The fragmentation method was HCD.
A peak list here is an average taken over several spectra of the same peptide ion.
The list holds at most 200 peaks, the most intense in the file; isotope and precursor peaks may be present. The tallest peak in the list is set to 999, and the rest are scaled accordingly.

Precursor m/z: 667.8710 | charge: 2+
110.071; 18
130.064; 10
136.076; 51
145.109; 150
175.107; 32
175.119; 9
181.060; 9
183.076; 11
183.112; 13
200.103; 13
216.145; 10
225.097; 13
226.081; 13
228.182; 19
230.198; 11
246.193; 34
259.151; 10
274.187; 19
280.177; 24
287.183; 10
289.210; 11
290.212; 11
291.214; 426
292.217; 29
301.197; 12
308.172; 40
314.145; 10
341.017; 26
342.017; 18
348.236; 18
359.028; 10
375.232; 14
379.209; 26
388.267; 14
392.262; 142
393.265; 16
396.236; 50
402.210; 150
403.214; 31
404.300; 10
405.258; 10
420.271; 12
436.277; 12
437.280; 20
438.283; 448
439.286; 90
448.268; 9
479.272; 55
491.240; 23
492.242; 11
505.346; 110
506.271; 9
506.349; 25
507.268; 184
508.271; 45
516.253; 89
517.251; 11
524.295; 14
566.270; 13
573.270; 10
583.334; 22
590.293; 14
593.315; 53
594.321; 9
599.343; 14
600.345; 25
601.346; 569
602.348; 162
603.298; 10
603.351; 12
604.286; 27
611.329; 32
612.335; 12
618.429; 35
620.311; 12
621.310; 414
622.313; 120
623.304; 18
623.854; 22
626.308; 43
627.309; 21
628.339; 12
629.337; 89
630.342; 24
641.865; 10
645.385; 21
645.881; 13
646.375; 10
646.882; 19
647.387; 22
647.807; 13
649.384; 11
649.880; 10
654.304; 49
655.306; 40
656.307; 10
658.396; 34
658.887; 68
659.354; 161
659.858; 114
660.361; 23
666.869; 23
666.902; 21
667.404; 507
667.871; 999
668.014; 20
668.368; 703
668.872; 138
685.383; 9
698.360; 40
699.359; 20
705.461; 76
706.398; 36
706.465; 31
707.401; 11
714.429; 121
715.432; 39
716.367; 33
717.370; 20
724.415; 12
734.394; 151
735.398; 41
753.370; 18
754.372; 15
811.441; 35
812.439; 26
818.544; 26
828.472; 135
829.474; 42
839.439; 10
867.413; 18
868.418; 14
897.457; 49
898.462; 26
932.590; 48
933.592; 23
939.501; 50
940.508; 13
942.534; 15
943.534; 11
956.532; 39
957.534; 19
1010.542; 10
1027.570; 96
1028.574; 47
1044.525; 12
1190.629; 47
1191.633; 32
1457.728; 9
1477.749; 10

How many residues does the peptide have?
A total of 8 residues.

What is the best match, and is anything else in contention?
(itraq4)-YAQNIYFK(itraq4), probability 0.99

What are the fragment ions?
291.214 = y1; 438.283 = y2; 601.346 = y3; 714.429 = y4; 828.472 = y5; 956.532 = y6; 1027.570 = y7; 308.172 = b1; 379.209 = b2; 507.268 = b3; 621.310 = b4; 734.394 = b5; 897.457 = b6; 1044.525 = b7; 274.187 = y1-NH3; 420.271 = y2-H2O; 583.334 = y3-H2O; 811.441 = y5-NH3; 939.501 = y6-NH3; 1010.542 = y7-NH3; 603.298 = b4-H2O; 604.286 = b4-NH3; 280.177 = a1; 479.272 = a3; 593.315 = a4; 706.398 = a5; 659.354 = prec-NH3²⁺; 667.871 = prec²⁺; 200.103 = int. AQ; 314.145 = int. AQN; 136.076 = Imm-Y; 145.109 = intact tag; 292.217 = y1 13C; 439.286 = y2 13C; 508.271 = b3 13C; 594.321 = a4 13C; 602.348 = y3 13C; 603.351 = y3 13C2; 622.313 = b4 13C; 659.858 = prec-NH3²⁺ 13C; 660.361 = prec-NH3²⁺ 13C2; 668.368 = prec²⁺ 13C; 668.872 = prec²⁺ 13C2; 707.401 = a5 13C; 715.432 = y4 13C; 735.398 = b5 13C; 812.439 = y5-NH3 13C; 829.474 = y5 13C; 898.462 = b6 13C; 940.508 = y6-NH3 13C; 957.534 = y6 13C; 1028.574 = y7 13C

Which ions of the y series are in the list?
y1, y2, y3, y4, y5, y6 and y7.

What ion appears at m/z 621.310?
m/z 621.310 is due to b4, that is, the first 4 residues (YAQN), charge 1+.

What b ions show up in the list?
b1, b2, b3, b4, b5, b6 and b7.